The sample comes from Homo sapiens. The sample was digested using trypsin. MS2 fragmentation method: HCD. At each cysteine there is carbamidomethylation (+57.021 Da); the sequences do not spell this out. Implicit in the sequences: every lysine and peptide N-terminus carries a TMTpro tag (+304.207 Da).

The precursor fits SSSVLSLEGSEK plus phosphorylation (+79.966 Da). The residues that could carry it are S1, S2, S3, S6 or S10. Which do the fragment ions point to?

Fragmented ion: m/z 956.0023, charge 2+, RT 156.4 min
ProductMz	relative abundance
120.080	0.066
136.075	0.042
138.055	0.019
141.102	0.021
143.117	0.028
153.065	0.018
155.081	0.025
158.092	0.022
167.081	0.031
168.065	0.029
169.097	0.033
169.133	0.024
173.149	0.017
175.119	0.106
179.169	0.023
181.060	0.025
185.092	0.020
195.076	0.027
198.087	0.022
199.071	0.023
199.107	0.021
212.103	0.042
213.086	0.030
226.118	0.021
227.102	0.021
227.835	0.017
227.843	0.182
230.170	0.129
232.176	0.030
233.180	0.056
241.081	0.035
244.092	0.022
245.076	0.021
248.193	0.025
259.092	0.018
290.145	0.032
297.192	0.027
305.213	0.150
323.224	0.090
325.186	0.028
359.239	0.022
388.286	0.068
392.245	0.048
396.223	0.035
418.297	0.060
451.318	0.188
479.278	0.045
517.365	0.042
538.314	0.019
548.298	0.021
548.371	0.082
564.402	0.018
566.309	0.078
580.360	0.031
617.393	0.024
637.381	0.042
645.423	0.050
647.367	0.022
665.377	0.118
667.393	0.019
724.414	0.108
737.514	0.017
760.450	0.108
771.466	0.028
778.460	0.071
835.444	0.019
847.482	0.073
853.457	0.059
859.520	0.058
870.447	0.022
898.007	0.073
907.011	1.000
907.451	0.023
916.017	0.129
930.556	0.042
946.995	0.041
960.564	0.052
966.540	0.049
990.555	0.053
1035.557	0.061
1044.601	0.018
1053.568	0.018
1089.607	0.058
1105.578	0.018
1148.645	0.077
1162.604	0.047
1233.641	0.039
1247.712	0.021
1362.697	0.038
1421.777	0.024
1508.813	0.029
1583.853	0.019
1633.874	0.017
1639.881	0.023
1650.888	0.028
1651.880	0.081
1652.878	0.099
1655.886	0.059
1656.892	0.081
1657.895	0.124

The peptide is SSSVLS(ph)LEGSEK, with the modification on S6. Compatible with b3 at 566.309, b4 at 665.377 and b5 at 778.460: S6. Not compatible: S3. Ion evidence (b3 at 566.309, b4 at 665.377 and b5 at 778.460) fits S6, not S2. There is a fit between y4 at 724.414, y5 at 853.457 and y6 at 966.540 and S6, and none between y4 at 724.414, y5 at 853.457 and y6 at 966.540 and S10.

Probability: 0.99
Annotated peaks:
| m/z | ion |
|---|---|
| 451.318 | y1 +K |
| 580.360 | y2 +E |
| 667.393 | y3 +S |
| 724.414 | y4 +G |
| 853.457 | y5 +E |
| 966.540 | y6 +L |
| 392.245 | b1 +S |
| 479.278 | b2 +S |
| 566.309 | b3 +S |
| 665.377 | b4 +V |
| 778.460 | b5 +L |
| 835.444 | y5-H2O |
| 1035.557 | y7-H3PO4 |
| 1148.645 | y8-H3PO4 |
| 1247.712 | y9-H3PO4 |
| 1421.777 | y11-H3PO4 |
| 548.298 | b3-H2O |
| 647.367 | b4-H2O |
| 760.450 | b5-H2O |
| 847.482 | b6-H3PO4 |
| 960.564 | b7-H3PO4 |
| 1089.607 | b8-H3PO4 |
| 1362.697 | b11-H3PO4 |
| 538.314 | a3 |
| 637.381 | a4 |
| 907.011 | p-H3PO4^2 |
| 946.995 | p-H2O^2 |
| 305.213 | whole tag |